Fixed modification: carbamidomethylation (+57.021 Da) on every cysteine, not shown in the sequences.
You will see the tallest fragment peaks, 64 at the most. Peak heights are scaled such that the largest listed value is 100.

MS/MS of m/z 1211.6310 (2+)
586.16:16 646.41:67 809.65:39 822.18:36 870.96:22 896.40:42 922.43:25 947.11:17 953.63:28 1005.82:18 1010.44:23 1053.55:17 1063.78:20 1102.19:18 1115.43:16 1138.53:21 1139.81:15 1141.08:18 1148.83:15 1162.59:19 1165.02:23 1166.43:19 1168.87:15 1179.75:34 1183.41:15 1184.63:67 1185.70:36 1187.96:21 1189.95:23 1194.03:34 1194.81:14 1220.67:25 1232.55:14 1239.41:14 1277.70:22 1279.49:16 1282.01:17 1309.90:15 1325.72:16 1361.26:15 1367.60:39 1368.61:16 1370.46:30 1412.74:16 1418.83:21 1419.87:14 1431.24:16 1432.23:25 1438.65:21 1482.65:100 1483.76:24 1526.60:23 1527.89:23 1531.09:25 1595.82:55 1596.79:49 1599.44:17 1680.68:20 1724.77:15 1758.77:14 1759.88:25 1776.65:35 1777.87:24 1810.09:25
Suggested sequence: AAAAGGLTTLIDM(+15.99)PLNSYPTTVTK (confidence 0.90)
Chemical formula: C106H176N26O36S
Calculated mass: 2421.2461 Da
Explained intensity: 46%
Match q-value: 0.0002
From protein: allantoinase (KP509_04G032900, A0A8T2URS7)
Protein's organism: Ceratopteris richardii
Order taken from the database: A1-T8, T9-L10, P14-L15, P19-K24
Labelled peaks:
y6+ 646.41
y7+ 809.65
y8+ 896.40
b11-H2O+ 922.43
y9+ 1010.44
b13-H2O+ 1184.63
b13-H2O+ M+1 1185.70
y11+ 1220.67
y12+ 1367.60
y12+ M+1 1368.61
b15+ 1412.74
y13+ 1482.65
y13+ M+1 1483.76
b16+ 1526.60
y14+ 1595.82
y14+ M+1 1596.79
b18-H2O+ 1758.77
b18-NH3+ 1759.88
b18+ 1776.65
y16+ 1810.09

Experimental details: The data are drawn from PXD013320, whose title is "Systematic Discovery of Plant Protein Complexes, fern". The analysed material came from Ceratopteris richardii. Conditions of this sample: run type: fraction series; material: frond extract; extract: native extract, size exclusion chromatography. Protein cleavage by trypsin. Note that the instrument was Orbitrap Fusion. The fragment scans are low resolution (about ±0.5 m/z).